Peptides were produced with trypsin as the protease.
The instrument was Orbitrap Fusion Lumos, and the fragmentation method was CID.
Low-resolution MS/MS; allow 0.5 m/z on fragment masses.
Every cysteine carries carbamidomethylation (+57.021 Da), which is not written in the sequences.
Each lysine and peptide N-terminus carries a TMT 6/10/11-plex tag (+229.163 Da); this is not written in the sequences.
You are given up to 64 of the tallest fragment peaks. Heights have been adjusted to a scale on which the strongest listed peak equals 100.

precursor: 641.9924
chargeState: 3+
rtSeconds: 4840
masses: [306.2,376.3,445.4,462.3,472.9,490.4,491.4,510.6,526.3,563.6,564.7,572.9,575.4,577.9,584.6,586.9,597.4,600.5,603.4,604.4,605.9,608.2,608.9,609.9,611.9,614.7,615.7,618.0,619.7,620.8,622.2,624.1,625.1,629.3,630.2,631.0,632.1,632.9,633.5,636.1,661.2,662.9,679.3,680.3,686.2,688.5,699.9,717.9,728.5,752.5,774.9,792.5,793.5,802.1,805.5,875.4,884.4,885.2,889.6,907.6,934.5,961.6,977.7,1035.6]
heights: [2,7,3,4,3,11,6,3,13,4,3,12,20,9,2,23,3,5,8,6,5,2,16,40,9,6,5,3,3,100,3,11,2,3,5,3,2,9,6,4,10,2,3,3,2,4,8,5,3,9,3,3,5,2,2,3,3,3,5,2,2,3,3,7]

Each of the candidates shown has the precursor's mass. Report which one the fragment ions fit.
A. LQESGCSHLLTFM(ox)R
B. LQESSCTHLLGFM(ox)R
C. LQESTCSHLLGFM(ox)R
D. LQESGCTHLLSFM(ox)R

B, sequence LQESSCTHLLGFM(ox)R. Match counts for b and y ions: 8 for A, 17 for B, 14 for C and 7 for D.

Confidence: very strong, 99%
Annotation:
  445.4 y7++
  526.3 y4
  577.9 b8-H2O++
  586.9 b8++
  600.5 b3
  662.9 y11++
  699.9 b10++
  728.5 b11++
  752.5 y6
  889.6 y7
  934.5 b6
  1035.6 b7